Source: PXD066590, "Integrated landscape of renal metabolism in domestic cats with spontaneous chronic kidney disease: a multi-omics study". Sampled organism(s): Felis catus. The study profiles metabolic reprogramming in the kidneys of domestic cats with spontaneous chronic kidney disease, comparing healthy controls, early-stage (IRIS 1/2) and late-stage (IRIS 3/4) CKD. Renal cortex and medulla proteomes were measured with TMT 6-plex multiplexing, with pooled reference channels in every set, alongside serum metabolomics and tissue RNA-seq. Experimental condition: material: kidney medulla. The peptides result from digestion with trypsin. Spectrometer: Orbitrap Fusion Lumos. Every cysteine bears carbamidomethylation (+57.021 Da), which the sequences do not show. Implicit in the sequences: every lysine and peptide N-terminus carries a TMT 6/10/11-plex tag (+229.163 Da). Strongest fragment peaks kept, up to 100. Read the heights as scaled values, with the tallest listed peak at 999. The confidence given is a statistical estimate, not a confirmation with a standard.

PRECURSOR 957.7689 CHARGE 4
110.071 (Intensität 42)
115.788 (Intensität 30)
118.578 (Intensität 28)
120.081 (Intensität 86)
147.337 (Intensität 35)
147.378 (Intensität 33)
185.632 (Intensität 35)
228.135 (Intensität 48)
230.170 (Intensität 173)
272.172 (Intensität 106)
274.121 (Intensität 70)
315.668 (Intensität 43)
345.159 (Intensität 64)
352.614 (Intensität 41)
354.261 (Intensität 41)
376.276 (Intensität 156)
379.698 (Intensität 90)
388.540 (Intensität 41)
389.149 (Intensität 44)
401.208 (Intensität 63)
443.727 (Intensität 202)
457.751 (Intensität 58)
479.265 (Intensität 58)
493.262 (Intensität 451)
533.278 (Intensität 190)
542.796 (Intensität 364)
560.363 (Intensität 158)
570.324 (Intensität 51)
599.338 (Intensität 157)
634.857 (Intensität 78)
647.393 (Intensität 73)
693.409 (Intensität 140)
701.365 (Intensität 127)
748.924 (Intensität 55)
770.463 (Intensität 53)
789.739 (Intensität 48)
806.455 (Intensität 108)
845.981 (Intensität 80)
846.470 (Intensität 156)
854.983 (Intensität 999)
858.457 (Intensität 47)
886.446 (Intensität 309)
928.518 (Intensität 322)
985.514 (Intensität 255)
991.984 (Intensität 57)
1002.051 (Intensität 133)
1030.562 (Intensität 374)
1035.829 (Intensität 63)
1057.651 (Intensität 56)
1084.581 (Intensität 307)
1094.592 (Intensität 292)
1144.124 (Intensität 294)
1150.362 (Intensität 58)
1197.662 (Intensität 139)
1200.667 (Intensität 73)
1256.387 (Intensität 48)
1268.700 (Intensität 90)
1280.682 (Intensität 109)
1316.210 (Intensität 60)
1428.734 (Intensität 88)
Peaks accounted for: 376.276 y1 | 560.363 y3 | 647.393 y4 | 693.409 y10++ | 806.455 y12++ | 854.983 y13++ | 570.324 y13+++ | 928.518 y14++ | 1002.051 y15++ | 1030.562 y16++ | 1094.592 y17++ | 1144.124 y18++ | 1200.667 y19++ | 1280.682 y20++ | 1316.210 y21++ | 533.278 b3 | 701.365 b5 | 886.446 b7 | 985.514 b8 | 1084.581 b9 | 1197.662 b10 | 1268.700 b11 | 1428.734 b12 | 272.172 y3-NH3++ | 748.924 y11-H2O++ | 845.981 y13-H2O++ | 846.470 y13-NH3++ | 858.457 a7 | 228.135 int(QV) | 274.121 int(CL) | 345.159 int(IAC) | 120.081 imm(F) | 230.170 tag ion
Best hit: TSDPAGQVVIACLVQGFFPPEPVRVTWSPSK
Certainty: 99%
Chemical formula: C170[13C]8H277N41[15N]2O48S; Calculated monoisotopic mass: 3827.0486 Da; Error: -0.5 ppm; Matched intensity: 71%; Backbone bonds with an ion: 19 of 30; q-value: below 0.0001; Precursor neutral mass: 3827.046 Da